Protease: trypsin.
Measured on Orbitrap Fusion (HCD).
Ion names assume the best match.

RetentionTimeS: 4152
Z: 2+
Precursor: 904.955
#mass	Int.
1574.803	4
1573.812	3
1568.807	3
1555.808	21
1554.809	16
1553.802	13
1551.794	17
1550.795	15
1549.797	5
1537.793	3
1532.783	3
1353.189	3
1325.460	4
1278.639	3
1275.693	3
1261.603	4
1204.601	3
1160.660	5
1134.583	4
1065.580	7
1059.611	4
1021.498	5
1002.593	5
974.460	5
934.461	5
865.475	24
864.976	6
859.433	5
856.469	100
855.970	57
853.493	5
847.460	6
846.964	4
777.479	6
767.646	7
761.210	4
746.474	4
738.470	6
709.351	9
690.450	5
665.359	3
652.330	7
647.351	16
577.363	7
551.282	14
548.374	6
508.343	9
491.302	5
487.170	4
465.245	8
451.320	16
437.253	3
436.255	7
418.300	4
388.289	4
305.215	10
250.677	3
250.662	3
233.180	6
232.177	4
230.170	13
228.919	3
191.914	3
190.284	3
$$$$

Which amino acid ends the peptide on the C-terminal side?
Lysine, symbol K.

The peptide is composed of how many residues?
11 amino acid residues.

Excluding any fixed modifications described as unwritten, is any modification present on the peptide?
Yes, it carries a TMTpro tag on the N-terminus, phosphorylation on S9 and a TMTpro tag on K11.

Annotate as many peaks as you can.
451.320 y1 +K[+304.2071], 508.343 y2 +G, 436.255 b1 +[+304.2071]-M, 551.282 b2 +D, 652.330 b3 +T, 709.351 b4 +G, 934.461 b6 +PQ, 1021.498 b7 +S, 1134.583 b8 +L, 577.363 y3-H3PO4, 690.450 y4-H3PO4, 777.479 y5-H3PO4, 1002.593 y7-H3PO4, 1059.611 y8-H3PO4, 1160.660 y9-H3PO4, 1275.693 y10-H3PO4, 855.970 p-H3PO4(2+), 305.215 intact tag, 856.469 p-H3PO4(2+) iso1

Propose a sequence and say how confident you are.
[+304.2071]-MDTGPQSLS[+79.9663]GK[+304.2071] - secure, 99%

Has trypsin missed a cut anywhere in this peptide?
The peptide contains none.

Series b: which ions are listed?
b1, b2, b3, b4, b6, b7 and b8.

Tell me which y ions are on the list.
y1 and y2.

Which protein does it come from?
General transcription factor IIF subunit 1 (Gtf2f1, Q3THK3), residues 425 to 435.